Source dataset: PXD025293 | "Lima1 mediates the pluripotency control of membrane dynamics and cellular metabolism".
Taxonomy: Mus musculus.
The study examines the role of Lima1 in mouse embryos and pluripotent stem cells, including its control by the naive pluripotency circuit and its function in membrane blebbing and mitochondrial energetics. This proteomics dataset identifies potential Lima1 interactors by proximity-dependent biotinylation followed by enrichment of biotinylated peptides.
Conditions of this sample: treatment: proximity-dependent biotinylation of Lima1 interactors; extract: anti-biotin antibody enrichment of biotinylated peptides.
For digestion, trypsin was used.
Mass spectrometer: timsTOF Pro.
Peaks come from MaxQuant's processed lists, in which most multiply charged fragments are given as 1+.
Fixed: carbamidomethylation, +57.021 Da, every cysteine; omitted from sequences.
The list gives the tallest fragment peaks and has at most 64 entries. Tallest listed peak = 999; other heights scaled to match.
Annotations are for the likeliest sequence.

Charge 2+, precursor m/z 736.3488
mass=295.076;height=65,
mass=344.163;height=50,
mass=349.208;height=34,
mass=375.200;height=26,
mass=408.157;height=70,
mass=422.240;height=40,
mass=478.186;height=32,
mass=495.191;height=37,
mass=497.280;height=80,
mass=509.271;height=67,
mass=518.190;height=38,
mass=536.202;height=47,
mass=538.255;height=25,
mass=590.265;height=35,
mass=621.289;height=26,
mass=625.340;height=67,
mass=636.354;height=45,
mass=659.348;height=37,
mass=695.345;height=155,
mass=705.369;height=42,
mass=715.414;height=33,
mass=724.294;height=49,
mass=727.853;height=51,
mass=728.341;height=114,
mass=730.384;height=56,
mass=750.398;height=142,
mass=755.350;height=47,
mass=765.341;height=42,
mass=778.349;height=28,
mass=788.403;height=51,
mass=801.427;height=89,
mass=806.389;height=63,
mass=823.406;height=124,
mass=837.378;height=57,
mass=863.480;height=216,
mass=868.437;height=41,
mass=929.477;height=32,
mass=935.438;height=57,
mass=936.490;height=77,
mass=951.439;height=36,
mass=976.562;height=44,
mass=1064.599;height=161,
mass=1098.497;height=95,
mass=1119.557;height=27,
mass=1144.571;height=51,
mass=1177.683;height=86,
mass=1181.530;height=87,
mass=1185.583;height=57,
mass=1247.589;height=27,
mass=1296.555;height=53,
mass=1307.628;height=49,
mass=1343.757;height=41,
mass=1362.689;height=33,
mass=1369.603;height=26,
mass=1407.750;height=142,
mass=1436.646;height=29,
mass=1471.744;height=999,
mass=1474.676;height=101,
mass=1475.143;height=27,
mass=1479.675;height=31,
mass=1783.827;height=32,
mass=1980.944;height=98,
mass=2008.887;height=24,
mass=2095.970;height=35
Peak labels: 422.24 -> y3 +QFK, 509.27 -> y4 +S, 695.35 -> y5 +W, 823.41 -> y6 +Q, 936.49 -> y7 +I, 536.20 -> b5, 806.39 -> y6-NH3, 518.19 -> b5-H2O
ID: TGETM[Oxidation]IQWSQFK
Match probability: 90%
Elemental formula: C65H98N16O21S
Error: +1.2 ppm
Intensity explained: 13%
Bonds covered: 5 of 11
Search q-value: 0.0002
Protein: Serine/threonine-protein phosphatase 4 regulatory subunit 2 (Ppp4r2, Q0VGB7)
Position in protein: 35-46
Protein's organism: Mus musculus
Residues whose order the peaks leave open: T1-M5, Q10-K12